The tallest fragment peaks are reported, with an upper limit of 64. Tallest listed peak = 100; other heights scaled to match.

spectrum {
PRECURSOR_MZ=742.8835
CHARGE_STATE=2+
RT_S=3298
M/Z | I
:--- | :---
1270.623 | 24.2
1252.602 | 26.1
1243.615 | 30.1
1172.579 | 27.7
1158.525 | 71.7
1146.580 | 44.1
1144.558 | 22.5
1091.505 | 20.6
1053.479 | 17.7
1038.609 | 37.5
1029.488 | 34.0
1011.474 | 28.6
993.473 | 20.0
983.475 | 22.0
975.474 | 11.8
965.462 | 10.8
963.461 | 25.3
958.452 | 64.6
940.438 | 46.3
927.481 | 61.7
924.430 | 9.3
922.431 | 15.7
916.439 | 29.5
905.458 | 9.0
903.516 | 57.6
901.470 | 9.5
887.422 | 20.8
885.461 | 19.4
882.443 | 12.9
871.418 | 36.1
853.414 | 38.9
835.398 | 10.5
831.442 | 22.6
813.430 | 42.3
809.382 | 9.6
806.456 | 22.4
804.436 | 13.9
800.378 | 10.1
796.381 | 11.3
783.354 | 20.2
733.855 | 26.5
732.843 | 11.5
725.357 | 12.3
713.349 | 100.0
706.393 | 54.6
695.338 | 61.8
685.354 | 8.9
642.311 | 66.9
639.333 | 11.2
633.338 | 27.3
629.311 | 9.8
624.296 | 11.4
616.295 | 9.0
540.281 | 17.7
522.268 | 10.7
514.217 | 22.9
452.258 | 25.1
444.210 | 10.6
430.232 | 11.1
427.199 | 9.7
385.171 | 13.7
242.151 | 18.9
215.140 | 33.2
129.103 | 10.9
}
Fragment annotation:
m/z 215.140: y2
m/z 927.481: y9
m/z 1172.579: y12
m/z 1243.615: y13
m/z 242.151: b3
m/z 1270.623: b14
m/z 540.281: b7-H2O
m/z 1053.479: b12-H2O
Top candidate: GALASGTPTADEKAPV
Certainty: 75%

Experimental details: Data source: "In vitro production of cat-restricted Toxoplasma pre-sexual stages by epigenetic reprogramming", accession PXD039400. Species in the dataset: Homo sapiens and Toxoplasma gondii RH. Protease: trypsin. Measured on Q Exactive HF.